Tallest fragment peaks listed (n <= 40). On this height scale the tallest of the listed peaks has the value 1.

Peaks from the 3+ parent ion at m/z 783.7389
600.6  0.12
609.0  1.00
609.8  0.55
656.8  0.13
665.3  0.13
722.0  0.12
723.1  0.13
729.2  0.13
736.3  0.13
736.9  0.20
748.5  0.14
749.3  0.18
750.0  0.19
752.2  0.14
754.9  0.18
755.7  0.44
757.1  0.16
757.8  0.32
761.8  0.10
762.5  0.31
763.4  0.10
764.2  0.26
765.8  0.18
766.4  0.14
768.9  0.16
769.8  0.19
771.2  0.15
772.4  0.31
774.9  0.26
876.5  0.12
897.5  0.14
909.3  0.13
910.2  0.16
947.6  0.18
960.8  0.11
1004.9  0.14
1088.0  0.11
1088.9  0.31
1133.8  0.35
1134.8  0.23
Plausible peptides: not identified

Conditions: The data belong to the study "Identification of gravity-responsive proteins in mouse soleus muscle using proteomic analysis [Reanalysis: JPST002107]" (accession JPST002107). The sample is from Mus musculus. Sample details: strain: C57BL/6J; material: soleus muscle; treatment: hindlimb unloading. Digested with trypsin. Data were collected on LTQ Orbitrap Elite. Fragments were measured at unit resolution, so match them within 0.5 m/z.